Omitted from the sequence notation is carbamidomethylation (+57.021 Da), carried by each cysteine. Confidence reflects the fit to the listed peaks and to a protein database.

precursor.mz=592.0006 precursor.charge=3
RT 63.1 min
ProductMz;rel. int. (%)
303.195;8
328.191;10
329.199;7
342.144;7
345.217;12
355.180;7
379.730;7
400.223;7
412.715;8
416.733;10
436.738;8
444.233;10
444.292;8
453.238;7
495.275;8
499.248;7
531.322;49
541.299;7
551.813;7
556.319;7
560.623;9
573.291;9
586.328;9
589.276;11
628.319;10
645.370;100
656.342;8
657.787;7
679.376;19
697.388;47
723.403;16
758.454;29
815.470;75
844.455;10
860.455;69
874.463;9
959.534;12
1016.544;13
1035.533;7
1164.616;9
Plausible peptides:
* AAKEPLSYVGINSVGLR (confidence 99%)
PTMs: none; Chemical formula: C79H132N22O24; Theoretical neutral mass: 1772.9785 Da; Error: +0.8 ppm; Share of listed intensity explained: 69%; Backbone bonds with an ion: 9 of 16; Order not shown by the fragments: A1-E4, P5-L6, V14-R17
Peak identities:
444.29 y4
531.32 y5
645.37 y6
758.45 y7
379.73 y7 2+
815.47 y8
1164.62 y11
400.22 b4
697.39 b7
860.46 b8
959.53 b9
1016.54 b10
328.19 y3-NH3
679.38 b7-H2O
556.32 b11-H2O 2+
586.33 p-NH3 3+

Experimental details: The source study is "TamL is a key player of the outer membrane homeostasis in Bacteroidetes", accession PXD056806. Sample: Flavobacterium johnsoniae. The study asks what the TamA-like lipoprotein TamL does in the Bacteroidota Flavobacterium johnsoniae, using an IPTG-controlled TamL depletion strain. Cells were grown with IPTG (TamL expressed) or without it (TamL depleted), and outer membrane fractions and outer membrane vesicles were compared by label-free proteomics, with lipidomics and pull-downs as further analyses. Recorded for this sample: medium: CYE medium. Digestion: trypsin. The mass spectrometer was timsTOF Pro.